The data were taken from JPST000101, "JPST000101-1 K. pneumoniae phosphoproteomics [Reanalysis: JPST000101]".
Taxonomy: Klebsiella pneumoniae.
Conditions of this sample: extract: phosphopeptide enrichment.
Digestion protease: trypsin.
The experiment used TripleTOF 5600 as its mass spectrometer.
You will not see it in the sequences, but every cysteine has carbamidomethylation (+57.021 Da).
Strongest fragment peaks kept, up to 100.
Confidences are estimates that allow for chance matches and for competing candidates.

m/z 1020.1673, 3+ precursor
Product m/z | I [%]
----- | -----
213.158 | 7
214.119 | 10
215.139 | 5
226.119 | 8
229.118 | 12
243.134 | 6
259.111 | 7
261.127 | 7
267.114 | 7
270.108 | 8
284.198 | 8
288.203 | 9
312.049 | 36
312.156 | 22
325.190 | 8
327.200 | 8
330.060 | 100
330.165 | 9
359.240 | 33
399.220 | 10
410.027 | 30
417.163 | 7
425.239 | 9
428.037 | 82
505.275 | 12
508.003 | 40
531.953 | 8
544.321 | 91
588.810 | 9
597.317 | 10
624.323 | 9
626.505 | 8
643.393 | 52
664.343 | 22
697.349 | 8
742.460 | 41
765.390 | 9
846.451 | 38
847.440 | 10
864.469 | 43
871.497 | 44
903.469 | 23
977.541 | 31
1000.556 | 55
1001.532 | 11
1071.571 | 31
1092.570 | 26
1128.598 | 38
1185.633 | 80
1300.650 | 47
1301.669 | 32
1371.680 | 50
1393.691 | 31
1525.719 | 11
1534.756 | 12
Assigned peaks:
- 288.203: y2 +IR
- 359.240: y3 +A
- 544.321: y5 +GQ
- 643.393: y6 +V
- 742.460: y7 +V
- 871.497: y8 +E
- 1000.556: y9 +E
- 1071.571: y10 +A
- 1128.598: y11 +G
- 1185.633: y12 +G
- 1300.650: y13 +D
- 1371.680: y14 +A
- 1534.756: y15 +Y
- 664.343: b7
- 765.390: b8 +T
- 864.469: b9 +V
- 977.541: b10 +I
- 1092.570: b11 +D
- 597.317: b12++ +T
- 1393.691: b14 +AE
- 697.349: b14++
- 846.451: b9-H2O
- 213.158: internal VI
- 215.139: internal LT
- 229.118: internal ID
- 312.156: internal IDT-H2O
- 330.165: internal IDT
- 417.163: internal DTAE
Best match: AGIDHGLTVIDTAEMYADGGAEEVVGQAIR - confident, 99%
Formula: C130H208N36O47S; Bonds covered: 20 of 29; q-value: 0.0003; Measured neutral mass: 3057.480 Da; Stretches of unproven order: A1-L7, A13-E14, G26-Q27, I29-R30